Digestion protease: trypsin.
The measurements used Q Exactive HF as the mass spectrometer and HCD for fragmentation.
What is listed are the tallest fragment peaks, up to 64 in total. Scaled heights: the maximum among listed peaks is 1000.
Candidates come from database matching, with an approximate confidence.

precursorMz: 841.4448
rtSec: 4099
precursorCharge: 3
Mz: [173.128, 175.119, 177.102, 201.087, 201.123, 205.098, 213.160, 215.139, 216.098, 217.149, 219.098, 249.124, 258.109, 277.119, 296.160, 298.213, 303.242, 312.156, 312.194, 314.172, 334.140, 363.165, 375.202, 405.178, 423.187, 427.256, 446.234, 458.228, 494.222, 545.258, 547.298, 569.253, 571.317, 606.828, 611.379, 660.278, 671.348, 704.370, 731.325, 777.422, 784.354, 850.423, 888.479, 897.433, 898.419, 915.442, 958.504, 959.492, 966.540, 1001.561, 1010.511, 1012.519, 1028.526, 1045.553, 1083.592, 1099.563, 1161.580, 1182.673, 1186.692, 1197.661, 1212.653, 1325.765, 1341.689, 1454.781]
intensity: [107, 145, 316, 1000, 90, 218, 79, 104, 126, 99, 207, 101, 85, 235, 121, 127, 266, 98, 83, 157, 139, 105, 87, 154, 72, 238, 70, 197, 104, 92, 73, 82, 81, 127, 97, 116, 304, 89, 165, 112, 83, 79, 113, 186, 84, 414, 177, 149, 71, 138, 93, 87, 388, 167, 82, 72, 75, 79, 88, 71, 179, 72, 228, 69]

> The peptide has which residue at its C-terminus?
Alanine, written A.

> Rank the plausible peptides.
#1 ISEQSDAK(prop)LK(prop)EIVTNFLAGFEA [very likely]

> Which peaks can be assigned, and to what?
y2-H2O 201.087
b8 915.442
b9 1028.526
int. GF-CO 177.102
b11(2+) 671.348
int. LK(prop)E 427.256
int. FE 277.119
b11 1341.689
int. GF 205.098
y2 219.098
b4 458.228
b8-H2O 897.433
b10 1212.653
b16(2+) 958.504
b7 731.325
int. K(prop)E 314.172
y4-H2O 405.178
int. GFE 334.140
b10(2+) 606.828
int. K(prop)L 298.213
int. QS 216.098
int. K(prop)E-H2O 296.160
b6 660.278
b13(2+) 777.422
a2 173.128
int. TNF 363.165
y5 494.222
int. FE-CO 249.124
b3-H2O 312.156
int. K(prop)LK(prop)E 611.379
b9-H2O 1010.511
b5 545.258
b2 201.123
int. NFL 375.202
int. EQ 258.109
b8-NH3 898.419
int. IV 213.160
y8-H2O 850.423
y20(2+) 1161.580
y4 423.187
b12 1454.781